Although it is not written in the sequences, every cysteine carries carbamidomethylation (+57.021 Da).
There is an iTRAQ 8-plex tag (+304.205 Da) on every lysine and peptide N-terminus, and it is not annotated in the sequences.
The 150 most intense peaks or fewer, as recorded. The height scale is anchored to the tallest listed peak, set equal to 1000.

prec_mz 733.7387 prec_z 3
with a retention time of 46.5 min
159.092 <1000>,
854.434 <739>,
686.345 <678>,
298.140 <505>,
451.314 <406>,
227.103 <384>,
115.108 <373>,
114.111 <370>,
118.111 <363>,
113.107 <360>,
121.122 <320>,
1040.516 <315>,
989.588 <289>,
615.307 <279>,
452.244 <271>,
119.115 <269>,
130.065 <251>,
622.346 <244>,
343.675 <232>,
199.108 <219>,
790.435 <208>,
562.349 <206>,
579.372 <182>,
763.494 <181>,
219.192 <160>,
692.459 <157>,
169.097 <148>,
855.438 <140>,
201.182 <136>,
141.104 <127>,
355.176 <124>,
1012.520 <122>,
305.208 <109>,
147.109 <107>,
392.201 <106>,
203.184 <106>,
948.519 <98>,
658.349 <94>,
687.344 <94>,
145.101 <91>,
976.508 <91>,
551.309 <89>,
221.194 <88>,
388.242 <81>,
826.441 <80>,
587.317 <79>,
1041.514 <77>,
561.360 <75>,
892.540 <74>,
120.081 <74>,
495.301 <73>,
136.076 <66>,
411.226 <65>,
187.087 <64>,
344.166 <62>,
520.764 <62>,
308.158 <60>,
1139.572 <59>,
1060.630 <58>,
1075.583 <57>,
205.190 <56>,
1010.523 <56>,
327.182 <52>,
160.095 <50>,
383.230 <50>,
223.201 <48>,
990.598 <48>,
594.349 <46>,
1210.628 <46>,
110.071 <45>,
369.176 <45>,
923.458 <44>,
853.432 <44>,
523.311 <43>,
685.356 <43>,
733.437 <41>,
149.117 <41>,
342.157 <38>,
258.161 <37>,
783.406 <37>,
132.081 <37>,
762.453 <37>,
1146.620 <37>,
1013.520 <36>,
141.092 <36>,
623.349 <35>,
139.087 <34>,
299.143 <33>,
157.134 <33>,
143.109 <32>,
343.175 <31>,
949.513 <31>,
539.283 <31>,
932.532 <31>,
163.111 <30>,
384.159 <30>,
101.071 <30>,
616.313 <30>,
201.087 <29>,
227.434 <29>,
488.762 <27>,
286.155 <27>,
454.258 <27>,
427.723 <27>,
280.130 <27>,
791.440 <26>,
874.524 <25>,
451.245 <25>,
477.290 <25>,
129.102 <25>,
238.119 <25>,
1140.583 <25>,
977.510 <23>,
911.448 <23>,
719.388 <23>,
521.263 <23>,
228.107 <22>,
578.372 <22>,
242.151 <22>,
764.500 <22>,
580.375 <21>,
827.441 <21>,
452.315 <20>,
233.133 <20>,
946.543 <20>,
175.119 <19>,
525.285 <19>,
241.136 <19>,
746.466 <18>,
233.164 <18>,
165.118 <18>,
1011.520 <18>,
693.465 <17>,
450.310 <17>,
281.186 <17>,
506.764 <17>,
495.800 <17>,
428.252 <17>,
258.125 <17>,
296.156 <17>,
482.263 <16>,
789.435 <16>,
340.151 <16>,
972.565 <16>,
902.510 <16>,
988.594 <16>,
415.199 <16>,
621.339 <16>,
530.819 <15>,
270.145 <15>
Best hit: M[Oxidation]YAPAWVAPEALQK
ID confidence: high
Competing matches: none
Precursor mass error: -3.5 ppm
Explained intensity: 74%
Bond coverage: 13 of 13
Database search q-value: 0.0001
Measured neutral mass: 2198.194 Da
Explained peaks: 101.071 [immonium Q]; 113.107 [tag reporter]; 114.111 [tag reporter]; 115.108 [tag reporter]; 118.111 [tag reporter]; 119.115 [tag reporter]; 121.122 [tag reporter]; 136.076 [immonium Y]; 159.092 [immonium W]; 160.095 [immonium W M+1]; 169.097 [int(AP)]; 199.108 [int(PE-CO)]; 201.087 [int(EA)]; 227.103 [int(PE)]; 228.107 [int(PE) M+1]; 242.151 [int(LQ)]; 258.125 [int(AW)]; 258.161 [int(WV-CO)]; 280.130 [int(APE-H2O)]; 286.155 [int(WV)]; 298.140 [int(APE)]; 299.143 [int(APE) M+1]; 355.176 [int(PAW)]; 369.176 [int(APEA)]; 451.314 [y1]; 452.244 [b1]; 452.315 [y1 M+1]; 495.301 [y6^2]; 495.800 [y6^2 M+1]; 530.819 [y7^2]; 539.283 [int(PEALQ)]; 551.309 [b2-CH4SO]; 561.360 [y2-H2O]; 562.349 [y2-NH3]; 579.372 [y2]; 580.375 [y2 M+1]; 587.317 [a2]; 615.307 [b2]; 616.313 [b2 M+1]; 622.346 [b3-CH4SO]; 623.349 [b3-CH4SO M+1]; 658.349 [a3]; 686.345 [b3]; 687.344 [b3 M+1]; 692.459 [y3]; 693.465 [y3 M+1]; 746.466 [y4-NH3]; 763.494 [y4]; 764.500 [y4 M+1]; 783.406 [b4]; 790.435 [b5-CH4SO]; 791.440 [b5-CH4SO M+1]; 826.441 [a5]; 827.441 [a5 M+1]; 854.434 [b5]; 855.438 [b5 M+1]; 874.524 [y5-H2O]; 892.540 [y5]; 972.565 [y6-NH3]; 976.508 [b6-CH4SO]; 977.510 [b6-CH4SO M+1]; 989.588 [y6]; 990.598 [y6 M+1]; 1012.520 [a6]; 1013.520 [a6 M+1]; 1040.516 [b6]; 1041.514 [b6 M+1]; 1060.630 [y7]; 1075.583 [b7-CH4SO]; 1139.572 [b7]; 1140.583 [b7 M+1]; 1146.620 [b8-CH4SO]; 1210.628 [b8]

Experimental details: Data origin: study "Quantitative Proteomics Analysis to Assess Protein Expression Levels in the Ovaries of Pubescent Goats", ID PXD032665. Sample species: Capra hircus. Recorded for this sample: strain: Anhui white goat; material: ovary; itraq mix: prepubertal and pubertal ovaries. Proteins were proteolysed with trypsin. These spectra were measured on Q Exactive HF.